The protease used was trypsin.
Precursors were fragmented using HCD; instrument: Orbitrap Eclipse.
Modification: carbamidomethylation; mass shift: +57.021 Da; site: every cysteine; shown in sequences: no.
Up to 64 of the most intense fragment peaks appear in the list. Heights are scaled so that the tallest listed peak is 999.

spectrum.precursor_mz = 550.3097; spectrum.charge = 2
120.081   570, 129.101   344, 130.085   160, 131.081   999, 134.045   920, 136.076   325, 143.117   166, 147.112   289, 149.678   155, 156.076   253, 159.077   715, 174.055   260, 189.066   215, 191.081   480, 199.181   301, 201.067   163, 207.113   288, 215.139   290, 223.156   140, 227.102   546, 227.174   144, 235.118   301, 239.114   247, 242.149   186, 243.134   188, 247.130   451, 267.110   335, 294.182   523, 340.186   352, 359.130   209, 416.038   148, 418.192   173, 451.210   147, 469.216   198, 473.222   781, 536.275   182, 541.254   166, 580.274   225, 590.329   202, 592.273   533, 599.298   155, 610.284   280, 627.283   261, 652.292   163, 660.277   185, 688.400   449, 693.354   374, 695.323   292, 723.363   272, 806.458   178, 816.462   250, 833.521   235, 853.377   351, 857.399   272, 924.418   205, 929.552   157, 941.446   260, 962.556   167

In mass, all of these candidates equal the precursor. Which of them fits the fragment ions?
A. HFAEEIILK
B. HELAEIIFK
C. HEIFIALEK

Final answer: B, HELAEIIFK.

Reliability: 99%
What each peak is: imm F at 120.081, y1-H2O at 129.101, y1-NH3 at 130.085, y1 at 147.112, a2 at 239.114, b2 at 267.110, y2 at 294.182, b5 at 580.274, b6 at 693.354, y7 at 833.521, y8 at 962.556